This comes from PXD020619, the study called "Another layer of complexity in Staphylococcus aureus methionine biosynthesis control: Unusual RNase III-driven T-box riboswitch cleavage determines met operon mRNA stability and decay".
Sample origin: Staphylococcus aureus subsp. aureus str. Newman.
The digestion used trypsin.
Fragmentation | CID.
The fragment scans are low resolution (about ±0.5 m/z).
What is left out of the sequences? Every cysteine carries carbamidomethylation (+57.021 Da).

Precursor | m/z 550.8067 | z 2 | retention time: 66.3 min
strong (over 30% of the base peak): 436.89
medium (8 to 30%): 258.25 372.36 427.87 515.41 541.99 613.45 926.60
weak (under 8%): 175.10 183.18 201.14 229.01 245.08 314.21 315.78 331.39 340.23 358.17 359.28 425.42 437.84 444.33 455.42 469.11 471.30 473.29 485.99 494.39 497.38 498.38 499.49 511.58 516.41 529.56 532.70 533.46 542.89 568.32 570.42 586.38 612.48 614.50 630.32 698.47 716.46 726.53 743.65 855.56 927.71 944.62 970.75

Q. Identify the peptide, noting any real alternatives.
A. LDELDALRR - 0.99

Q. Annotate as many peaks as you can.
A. 175.10 is y1, 229.01 is b2, 258.25 is y4^2, 314.21 is y2-NH3, 315.78 is y5^2, 358.17 is b3, 359.28 is b3 M+1, 372.36 is y6^2, 427.87 is y7-H2O^2, 436.89 is y7^2, 494.39 is y8^2, 498.38 is y4-NH3, 515.41 is y4, 516.41 is y4 M+1, 541.99 is precursor-H2O^2, 586.38 is b5, 613.45 is y5-NH3, 614.50 is y5-NH3 M+1, 630.32 is y5, 726.53 is y6-NH3, 855.56 is y7-NH3, 926.60 is b8, 927.71 is b8 M+1

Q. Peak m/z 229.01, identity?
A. It is b2 at m/z 229.01: the first 2 residues (LD), charge 1+.

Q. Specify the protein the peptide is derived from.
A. 5-methyltetrahydropteroyltriglutamate--homocysteine methyltransferase (metE, A6QE38), residues 348 to 356.

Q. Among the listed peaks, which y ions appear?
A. y1, y4, y5, y6, y7 and y8.